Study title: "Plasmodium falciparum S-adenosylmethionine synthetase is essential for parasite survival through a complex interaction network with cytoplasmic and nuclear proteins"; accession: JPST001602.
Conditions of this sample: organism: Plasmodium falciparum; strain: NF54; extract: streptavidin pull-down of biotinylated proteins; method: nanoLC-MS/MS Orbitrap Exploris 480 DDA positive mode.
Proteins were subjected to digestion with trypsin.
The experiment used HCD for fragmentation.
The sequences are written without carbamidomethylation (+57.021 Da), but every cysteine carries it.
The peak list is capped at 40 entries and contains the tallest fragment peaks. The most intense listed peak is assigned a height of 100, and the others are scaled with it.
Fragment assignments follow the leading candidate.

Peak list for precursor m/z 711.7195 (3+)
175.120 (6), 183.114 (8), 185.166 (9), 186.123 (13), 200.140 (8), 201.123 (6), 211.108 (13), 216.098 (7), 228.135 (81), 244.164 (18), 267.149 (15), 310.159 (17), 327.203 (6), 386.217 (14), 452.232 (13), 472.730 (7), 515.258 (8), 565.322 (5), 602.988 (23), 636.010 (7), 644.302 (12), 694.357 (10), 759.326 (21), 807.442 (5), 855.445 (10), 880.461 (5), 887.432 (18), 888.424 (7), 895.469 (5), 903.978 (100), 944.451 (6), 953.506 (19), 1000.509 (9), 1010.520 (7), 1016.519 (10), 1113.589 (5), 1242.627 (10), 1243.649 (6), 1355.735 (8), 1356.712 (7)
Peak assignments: y1 +R (175.120); y3 +PN (386.217); y4 +E (515.258); y5 +E (644.302); y6 +D (759.326); y7 +K (887.432); y8 +I (1000.509); y9 +I (1113.589); y10 +E (1242.627); y11 +I (1355.735); y12 2+ +K[+226.0776] (855.445); y13 2+ +P (903.978); y13 3+ (602.988); y14 2+ +V (953.506); y14 3+ (636.010); y15 2+ +N (1010.520); b2 +IN (228.135); b3 +V (327.203); y13-NH3 2+ (895.469); b2-NH3 (211.108); a2 (200.140); int. PK[+226.0776] (452.232); int. PK[+226.0776]I (565.322); int. PK[+226.0776]IE (694.357); int. PK[+226.0776]IEI (807.442)
What it could be:
  INVPK[+226.0776]IEIIKDEEPNR (90%)
Theoretical neutral mass: 2132.1300 Da
Precursor mass error: +3.1 ppm
Matched intensity: 75%
Residues the ladder does not order: P14-N15